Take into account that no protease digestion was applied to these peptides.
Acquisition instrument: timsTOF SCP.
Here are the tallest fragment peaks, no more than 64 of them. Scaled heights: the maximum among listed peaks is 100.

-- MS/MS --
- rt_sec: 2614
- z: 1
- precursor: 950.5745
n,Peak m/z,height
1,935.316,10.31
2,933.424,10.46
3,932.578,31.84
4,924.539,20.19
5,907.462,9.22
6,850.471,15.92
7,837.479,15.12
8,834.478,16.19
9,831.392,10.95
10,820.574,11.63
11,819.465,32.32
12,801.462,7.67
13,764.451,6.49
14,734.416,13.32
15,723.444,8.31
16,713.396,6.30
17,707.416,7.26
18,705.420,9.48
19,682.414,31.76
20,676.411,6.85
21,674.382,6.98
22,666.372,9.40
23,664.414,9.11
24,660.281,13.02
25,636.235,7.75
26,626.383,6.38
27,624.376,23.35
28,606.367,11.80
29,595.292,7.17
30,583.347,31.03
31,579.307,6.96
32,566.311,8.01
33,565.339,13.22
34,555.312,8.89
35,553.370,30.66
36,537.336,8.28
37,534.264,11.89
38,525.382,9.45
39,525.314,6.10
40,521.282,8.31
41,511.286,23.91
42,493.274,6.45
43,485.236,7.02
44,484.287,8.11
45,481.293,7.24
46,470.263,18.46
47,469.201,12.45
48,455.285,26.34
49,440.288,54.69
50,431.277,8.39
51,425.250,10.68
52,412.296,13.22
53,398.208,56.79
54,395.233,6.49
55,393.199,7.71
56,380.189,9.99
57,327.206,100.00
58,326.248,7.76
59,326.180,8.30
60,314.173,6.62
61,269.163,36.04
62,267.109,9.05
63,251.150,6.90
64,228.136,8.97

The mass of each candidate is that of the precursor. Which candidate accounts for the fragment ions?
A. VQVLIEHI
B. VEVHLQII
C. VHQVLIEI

Select A (VQVLIEHI).

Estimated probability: 99%
Explained peaks:
b(2)+	228.14
y(2)-H2O+	251.15
int EH	267.11
y(2)+	269.16
int VLI	326.25
b(3)+	327.21
y(3)-H2O+	380.19
y(3)+	398.21
a(4)+	412.30
b(4)+	440.29
int VLIE	455.29
y(4)-H2O+	493.27
y(4)+	511.29
a(5)+	525.38
b(5)+	553.37
y(5)-H2O+	606.37
y(5)+	624.38
b(6)-H2O+	664.41
b(6)+	682.41
y(6)-H2O+	705.42
y(6)+	723.44
b(7)-H2O+	801.46
b(7)+	819.47
y(7)-NH3+	834.48
parent-H2O+	932.58